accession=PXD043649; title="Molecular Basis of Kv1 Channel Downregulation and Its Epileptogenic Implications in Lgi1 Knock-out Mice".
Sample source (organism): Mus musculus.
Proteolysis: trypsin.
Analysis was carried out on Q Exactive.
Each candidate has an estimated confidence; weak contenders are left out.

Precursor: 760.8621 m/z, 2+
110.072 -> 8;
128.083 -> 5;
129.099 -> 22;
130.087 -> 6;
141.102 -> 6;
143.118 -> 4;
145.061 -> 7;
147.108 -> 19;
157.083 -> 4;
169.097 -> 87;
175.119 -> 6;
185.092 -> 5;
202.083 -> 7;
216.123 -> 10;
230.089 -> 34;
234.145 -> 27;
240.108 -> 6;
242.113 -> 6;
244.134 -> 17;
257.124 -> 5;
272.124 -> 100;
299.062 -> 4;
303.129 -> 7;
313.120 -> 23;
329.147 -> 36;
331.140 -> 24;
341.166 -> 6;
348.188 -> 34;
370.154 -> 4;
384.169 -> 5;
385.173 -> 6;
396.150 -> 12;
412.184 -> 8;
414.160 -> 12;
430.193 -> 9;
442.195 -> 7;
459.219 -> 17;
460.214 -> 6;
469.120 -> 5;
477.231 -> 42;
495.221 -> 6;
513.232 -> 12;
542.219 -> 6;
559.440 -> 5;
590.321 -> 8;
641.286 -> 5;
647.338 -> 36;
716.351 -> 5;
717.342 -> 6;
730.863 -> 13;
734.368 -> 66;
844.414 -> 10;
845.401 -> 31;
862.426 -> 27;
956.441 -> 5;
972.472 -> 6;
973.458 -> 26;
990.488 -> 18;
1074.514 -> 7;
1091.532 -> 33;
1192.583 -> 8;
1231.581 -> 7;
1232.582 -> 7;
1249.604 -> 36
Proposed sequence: (+57.02)-VDGTTQQSGIENSK
ID confidence: 40%
Other possibilities: VD(+57.02)GTTQQSGIENSK - 35%
Assignments (best match): 130.087 y1-NH3 | 145.061 internal-SG | 202.083 internal-NS | 234.145 y2 | 257.124 internal-QQ | 272.124 b2 | 329.147 b3 | 348.188 y3 | 412.184 b4-H2O | 430.193 b4 | 459.219 y4-H2O | 477.231 y4 | 513.232 b5-H2O | 590.321 y5 | 641.286 b6-H2O | 647.338 y6 | 716.351 y7-H2O | 717.342 y7-NH3 | 734.368 y7 | 844.414 y8-H2O | 845.401 y8-NH3 | 862.426 y8 | 972.472 y9-H2O | 973.458 y9-NH3 | 990.488 y9 | 1074.514 y10-NH3 | 1091.532 y10 | 1192.583 y11 | 1231.581 y12-H2O | 1232.582 y12-NH3 | 1249.604 y12